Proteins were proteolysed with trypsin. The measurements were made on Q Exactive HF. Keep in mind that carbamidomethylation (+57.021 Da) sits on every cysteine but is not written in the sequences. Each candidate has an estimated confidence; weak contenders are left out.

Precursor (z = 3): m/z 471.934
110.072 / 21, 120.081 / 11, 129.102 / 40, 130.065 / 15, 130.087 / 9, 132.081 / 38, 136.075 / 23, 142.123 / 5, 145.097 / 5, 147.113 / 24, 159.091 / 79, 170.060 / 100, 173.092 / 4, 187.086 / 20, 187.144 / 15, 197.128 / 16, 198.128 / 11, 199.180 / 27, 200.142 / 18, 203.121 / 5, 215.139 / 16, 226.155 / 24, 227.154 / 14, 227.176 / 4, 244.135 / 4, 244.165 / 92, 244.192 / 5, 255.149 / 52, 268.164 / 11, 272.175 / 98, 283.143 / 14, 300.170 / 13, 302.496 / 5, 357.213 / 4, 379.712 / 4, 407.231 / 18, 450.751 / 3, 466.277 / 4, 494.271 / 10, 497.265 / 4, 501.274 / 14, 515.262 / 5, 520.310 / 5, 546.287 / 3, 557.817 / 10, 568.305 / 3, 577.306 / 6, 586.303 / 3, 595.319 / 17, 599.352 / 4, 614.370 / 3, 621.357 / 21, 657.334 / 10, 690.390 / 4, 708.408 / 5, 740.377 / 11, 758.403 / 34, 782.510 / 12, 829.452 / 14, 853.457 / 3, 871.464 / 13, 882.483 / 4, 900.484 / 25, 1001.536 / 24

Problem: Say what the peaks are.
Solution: a2 (272.175), y2 (244.165), immonium W (159.091), y1-18 (129.102), internal IL-28 (199.180), y8 (900.484), y2-18 (226.155), y9 (1001.536), y1 (147.113), immonium Y (136.075), immonium H (110.072), y5 (621.357), y3 (407.231), internal LT (215.139), internal LT-18 (197.128), internal LT-28 (187.144), y7 (829.452), y9^2 (501.274), b2 (300.170), y10^2 (557.817), y1-17 (130.087), y4 (520.310), internal TA-28 (145.097), internal HTLY (515.262), internal IL (227.176), y6^2 (379.712), internal LTAA (357.213), internal TA (173.092), y8-18 (882.483), y8^2 (450.751)

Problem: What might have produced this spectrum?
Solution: WILTAAHTLYPK 85%; WILTAAHTIYPK 15%
Mass alone cannot separate the I and L versions.

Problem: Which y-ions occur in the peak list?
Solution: y1, y2, y3, y4, y5, y6, y7, y8, y9 and y10.

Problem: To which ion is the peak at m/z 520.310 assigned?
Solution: You are looking at y4 at m/z 520.310, which corresponds to the last 4 residues (LYPK), charge 1+.